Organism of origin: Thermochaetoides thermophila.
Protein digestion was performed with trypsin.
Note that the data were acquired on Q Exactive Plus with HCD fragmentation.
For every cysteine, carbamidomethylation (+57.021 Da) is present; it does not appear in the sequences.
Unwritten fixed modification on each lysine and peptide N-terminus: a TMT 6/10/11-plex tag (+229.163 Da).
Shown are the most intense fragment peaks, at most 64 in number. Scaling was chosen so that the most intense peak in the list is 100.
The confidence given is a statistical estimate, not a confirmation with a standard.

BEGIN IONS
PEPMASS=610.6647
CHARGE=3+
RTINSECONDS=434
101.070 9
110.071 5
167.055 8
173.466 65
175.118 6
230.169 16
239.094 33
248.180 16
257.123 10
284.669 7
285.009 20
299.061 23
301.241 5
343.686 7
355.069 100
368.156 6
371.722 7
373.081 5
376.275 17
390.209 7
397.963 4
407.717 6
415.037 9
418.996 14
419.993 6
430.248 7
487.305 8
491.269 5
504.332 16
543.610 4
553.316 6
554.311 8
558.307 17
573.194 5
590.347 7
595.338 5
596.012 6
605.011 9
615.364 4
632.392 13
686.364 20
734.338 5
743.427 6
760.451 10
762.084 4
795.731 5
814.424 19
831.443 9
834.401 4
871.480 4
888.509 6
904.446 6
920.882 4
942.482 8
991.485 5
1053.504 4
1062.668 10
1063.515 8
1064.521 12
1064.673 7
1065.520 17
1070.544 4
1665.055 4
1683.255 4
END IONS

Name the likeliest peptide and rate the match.
#1 AEQQQQQQQQK (prob. 99%)

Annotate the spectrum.
101.070 immonium Q, 230.169 whole tag, 376.275 y1, 430.248 b2, 487.305 y2-NH3, 504.332 y2, 558.307 b3, 615.364 y3-NH3, 632.392 y3, 686.364 b4, 743.427 y4-NH3, 760.451 y4, 814.424 b5, 871.480 y5-NH3, 888.509 y5, 942.482 b6, 1070.544 b7